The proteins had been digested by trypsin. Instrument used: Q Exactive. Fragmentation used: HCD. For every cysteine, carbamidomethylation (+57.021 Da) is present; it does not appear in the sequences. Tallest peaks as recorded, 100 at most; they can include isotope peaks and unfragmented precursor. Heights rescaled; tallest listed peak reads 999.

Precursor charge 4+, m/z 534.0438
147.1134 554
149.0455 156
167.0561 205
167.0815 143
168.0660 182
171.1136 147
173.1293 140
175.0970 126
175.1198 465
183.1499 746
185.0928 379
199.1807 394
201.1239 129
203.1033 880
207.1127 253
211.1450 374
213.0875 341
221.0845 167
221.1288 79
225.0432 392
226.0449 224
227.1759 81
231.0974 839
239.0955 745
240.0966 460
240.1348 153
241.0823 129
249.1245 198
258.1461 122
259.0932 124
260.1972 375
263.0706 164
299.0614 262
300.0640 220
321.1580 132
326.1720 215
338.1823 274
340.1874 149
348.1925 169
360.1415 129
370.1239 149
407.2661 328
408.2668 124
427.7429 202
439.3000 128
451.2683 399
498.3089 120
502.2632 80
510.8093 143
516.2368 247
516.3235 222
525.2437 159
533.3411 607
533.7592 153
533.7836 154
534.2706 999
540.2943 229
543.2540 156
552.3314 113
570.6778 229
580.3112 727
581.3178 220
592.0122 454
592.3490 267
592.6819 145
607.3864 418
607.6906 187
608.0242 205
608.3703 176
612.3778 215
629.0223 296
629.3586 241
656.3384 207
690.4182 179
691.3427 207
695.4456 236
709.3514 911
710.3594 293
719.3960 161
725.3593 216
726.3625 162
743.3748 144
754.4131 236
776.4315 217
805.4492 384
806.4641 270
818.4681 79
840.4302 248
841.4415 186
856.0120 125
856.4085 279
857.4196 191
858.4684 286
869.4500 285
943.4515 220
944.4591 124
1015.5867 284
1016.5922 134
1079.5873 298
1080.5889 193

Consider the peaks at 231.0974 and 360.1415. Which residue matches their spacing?
The gap is 129.0441, which matches glutamate (E), residue mass 129.0426.

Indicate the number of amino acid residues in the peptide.
Residue count: 18.

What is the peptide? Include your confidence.
TEEPIEKKVPLDM[Oxidation]SLFLK
Match confidence: 99%

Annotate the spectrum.
y1 = 147.1134, y2 = 260.1972, y3 = 407.2661, y5 = 607.3864, y6 = 754.4131, y7 = 869.4500, y9 = 1079.5873, y9++ = 540.2943, y15+++ = 592.0122, b2 = 231.0974, b3 = 360.1415, y6-CH4SO = 690.4182, y7-CH4SO = 805.4492, y9-CH4SO = 1015.5867, b2-H2O = 213.0875, a2 = 203.1033, PLD internal = 326.1720, EPI internal = 340.1874, SLF internal = 348.1925, PIEKKV internal = 695.4456, y3 M+1 = 408.2668, y15+++ M+1 = 592.3490, y15+++ M+2 = 592.6819, y9-CH4SO M+1 = 1016.5922, y9 M+1 = 1080.5889

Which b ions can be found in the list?
b2 and b3.